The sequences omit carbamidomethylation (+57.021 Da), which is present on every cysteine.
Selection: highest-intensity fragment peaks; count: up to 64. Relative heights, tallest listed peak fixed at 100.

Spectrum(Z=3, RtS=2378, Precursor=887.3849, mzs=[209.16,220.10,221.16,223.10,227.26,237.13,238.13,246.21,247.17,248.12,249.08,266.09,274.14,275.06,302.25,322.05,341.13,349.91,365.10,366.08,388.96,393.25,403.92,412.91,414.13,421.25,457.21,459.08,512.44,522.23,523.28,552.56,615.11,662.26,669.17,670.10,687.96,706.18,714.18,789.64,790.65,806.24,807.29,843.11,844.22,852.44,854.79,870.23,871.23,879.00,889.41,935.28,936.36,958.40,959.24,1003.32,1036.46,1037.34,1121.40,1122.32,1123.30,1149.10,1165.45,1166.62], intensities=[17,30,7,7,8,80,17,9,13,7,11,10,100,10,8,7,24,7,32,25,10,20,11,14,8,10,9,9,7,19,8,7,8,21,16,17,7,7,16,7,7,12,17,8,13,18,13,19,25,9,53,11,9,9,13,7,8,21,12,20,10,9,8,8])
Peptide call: VHQYEEGDYICTETEHFEAFR
Estimated probability: 0.99
Modified residues: only the fixed ones
Chemical formula: C117H162N30O40S
Theoretical neutral mass: 2659.1285 Da
Error: +1.6 ppm
Explained intensity: 27%
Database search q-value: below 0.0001
Protein match: Uncharacterized protein YdjG (ydjG, O34434)
Order taken from the database: V1-H2, Y4-D8, I10-T12, F20-R21
Ions assigned: 209.16 a2 | 237.13 b2 | 322.05 y2 | 365.10 b3 | 393.25 y3 | 403.92 y6^2 | 522.23 y4 | 523.28 y4 13C | 669.17 y5 | 806.24 y6 | 935.28 y7 | 958.40 b8 | 1036.46 y8 | 1121.40 b9 | 1165.45 y9

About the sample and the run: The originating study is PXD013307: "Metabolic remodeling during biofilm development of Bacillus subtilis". The material is from Bacillus subtilis subsp. subtilis NCIB 3610 = ATCC 6051 = DSM 10. Experimental condition: strain: NCIB 3610; material: pellicle biofilm cells; time: 28 h. Cleaved with trypsin. Fragmented using HCD. Fragments were measured at unit resolution, so match them within 0.5 m/z.